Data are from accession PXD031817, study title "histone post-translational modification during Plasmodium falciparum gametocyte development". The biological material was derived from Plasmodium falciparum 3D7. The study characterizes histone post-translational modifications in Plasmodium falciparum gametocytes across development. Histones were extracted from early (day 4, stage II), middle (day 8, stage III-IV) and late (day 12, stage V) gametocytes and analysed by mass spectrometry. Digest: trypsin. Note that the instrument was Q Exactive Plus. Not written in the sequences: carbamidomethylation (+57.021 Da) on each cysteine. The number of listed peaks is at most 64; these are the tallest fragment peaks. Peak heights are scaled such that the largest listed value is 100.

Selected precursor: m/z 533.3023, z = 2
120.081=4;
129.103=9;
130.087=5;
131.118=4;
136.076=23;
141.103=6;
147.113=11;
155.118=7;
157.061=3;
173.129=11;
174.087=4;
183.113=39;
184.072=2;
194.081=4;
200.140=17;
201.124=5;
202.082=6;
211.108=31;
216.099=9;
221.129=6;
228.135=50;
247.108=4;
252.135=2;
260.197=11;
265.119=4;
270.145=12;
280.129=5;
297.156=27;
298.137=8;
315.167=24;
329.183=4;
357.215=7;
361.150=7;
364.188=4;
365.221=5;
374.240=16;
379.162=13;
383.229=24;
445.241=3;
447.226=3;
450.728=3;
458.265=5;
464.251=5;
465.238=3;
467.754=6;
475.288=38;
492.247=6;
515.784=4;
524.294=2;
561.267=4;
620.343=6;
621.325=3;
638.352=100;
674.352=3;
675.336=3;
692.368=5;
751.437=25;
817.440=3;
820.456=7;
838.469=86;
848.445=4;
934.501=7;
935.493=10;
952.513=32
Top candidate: LNSLYTNLK
Conf.: 99%
Elemental formula: C48H80N12O15; Calculated monoisotopic mass: 1064.5866 Da; Error: +3.2 ppm; Bond coverage: 8 of 8; Protein match: Plasmodium RESA N-terminal domain-containing protein (PF3D7_1102500, Q8IIX5); Position in protein: 479-487; Organism: Plasmodium falciparum; Measured neutral mass: 1064.590 Da
Annotation: {"y_1-H2O": 129.103, "y_1-NH3": 130.087, "imm. Y": 136.076, "y_1": 147.113, "internal SL-CO": 173.129, "internal NS-CO": 174.087, "internal SL-H2O": 183.113, "internal NS-H2O": 184.072, "a_2": 200.140, "internal SL": 201.124, "internal NS": 202.082, "b_2-NH3": 211.108, "internal TN": 216.099, "b_2": 228.135, "internal YT-H2O": 247.108, "y_2": 260.197, "internal YT": 265.119, "b_3-H2O": 297.156, "b_3-NH3": 298.137, "b_3": 315.167, "internal TNL": 329.183, "y_3-NH3": 357.215, "internal YTN-H2O": 361.150, "internal SLY": 364.188, "y_3": 374.240, "internal YTN": 379.162, "y_4-NH3": 458.265, "internal SLYT": 465.238, "y_8-H2O 2+": 467.754, "y_4": 475.288, "internal LYTN": 492.247, "precursor-H2O 2+": 524.294, "y_5-H2O": 620.343, "y_5-NH3": 621.325, "y_5": 638.352, "b_6-H2O": 674.352, "b_6-NH3": 675.336, "b_6": 692.368, "y_6": 751.437, "y_7-H2O": 820.456, "y_7": 838.469, "y_8-H2O": 934.501, "y_8-NH3": 935.493, "y_8": 952.513}